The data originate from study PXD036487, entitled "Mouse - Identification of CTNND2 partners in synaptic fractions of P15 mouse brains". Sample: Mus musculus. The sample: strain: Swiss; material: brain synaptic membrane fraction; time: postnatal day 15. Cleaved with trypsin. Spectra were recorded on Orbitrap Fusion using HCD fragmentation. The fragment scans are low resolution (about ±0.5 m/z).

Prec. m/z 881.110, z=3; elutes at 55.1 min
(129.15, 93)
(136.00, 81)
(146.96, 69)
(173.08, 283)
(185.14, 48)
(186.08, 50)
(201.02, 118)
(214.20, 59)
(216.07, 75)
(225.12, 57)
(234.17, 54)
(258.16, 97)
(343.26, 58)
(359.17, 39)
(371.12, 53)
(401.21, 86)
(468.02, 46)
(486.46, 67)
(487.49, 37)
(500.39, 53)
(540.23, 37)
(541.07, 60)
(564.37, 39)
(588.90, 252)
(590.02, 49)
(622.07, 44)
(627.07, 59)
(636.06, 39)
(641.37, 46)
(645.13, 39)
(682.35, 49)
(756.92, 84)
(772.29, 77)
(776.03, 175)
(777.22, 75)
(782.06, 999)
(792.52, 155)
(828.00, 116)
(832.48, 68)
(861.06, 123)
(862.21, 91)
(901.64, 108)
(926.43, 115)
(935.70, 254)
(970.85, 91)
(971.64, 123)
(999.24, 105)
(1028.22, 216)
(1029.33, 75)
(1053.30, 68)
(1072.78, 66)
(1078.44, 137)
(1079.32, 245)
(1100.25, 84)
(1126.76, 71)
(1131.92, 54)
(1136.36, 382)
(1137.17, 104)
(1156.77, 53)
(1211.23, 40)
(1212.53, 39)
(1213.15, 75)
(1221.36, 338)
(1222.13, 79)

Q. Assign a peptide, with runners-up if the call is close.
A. SLGLDTNASQAAGGRAPLEEGSLSPSR - 99%

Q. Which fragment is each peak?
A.
173.08  a(2)
201.02  b(2)
258.16  b(3)
359.17  y(3)
371.12  b(4)
756.92  y(15) 2+
772.29  b(8)
792.52  y(16) 2+
828.00  y(17) 2+
832.48  y(8)
926.43  y(19)-H2O 2+
935.70  y(19) 2+
970.85  y(20) 2+
1028.22  y(21) 2+
1078.44  y(22) 2+
1136.36  y(23) 2+
1221.36  y(25) 2+

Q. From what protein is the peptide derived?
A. Raftlin-2 (Rftn2, Q8CHX7), residues 429 to 455.